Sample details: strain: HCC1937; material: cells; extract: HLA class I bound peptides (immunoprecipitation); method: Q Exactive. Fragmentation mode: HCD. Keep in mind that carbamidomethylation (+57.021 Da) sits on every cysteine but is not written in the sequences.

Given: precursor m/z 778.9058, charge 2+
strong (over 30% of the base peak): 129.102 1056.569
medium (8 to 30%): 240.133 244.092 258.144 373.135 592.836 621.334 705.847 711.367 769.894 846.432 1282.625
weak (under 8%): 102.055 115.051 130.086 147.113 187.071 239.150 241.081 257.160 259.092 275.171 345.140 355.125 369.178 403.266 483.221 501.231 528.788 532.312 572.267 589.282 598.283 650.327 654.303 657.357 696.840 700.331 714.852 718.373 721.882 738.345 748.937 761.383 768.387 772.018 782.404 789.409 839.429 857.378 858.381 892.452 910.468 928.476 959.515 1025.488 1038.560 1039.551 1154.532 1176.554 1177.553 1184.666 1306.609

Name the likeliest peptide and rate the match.
GGEEKPIGAGEEKQK
Conf.: 90%
Other possibilities: none in contention

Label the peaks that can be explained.
1056.569: y10+; 129.102: y1-H2O+; 373.135: b4+; 846.432: y8+; 244.092: b3+; 769.894: precursor-H2O++; 258.144: y2-NH3+; 705.847: b14++; 592.836: y11++; 1282.625: b13+; 711.367: b7+; 259.092: int EE; 718.373: y6+; 275.171: y2+; 657.357: y12++; 1154.532: b12+; 501.231: b5+; 115.051: b2+; 1039.551: y10-NH3+; 403.266: y3+; 257.160: y2-H2O+; 1038.560: y10-H2O+; 345.140: a4+; 839.429: b9+; 1025.488: b11+; 959.515: y9+; 532.312: y4+; 1184.666: y11+; 696.840: b14-H2O++; 355.125: b4-H2O+; 789.409: y7+; 102.055: immonium E; 187.071: int GE; 241.081: int EE-H2O; 147.113: y1+; 483.221: b5-H2O+; 528.788: y10++; 598.283: b6+; 768.387: b8+; 130.086: y1-NH3+; 721.882: y13++

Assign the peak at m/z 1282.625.
The ion at m/z 1282.625 is b13+, corresponding to the first 13 residues (GGEEKPIGAGEEK), charge 1+.

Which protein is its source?
Threonine--tRNA ligase 1, cytoplasmic (TARS1, P26639), residues 14 to 28.

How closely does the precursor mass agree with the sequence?
m/z (calc) = 778.8994; error = +8.2 ppm.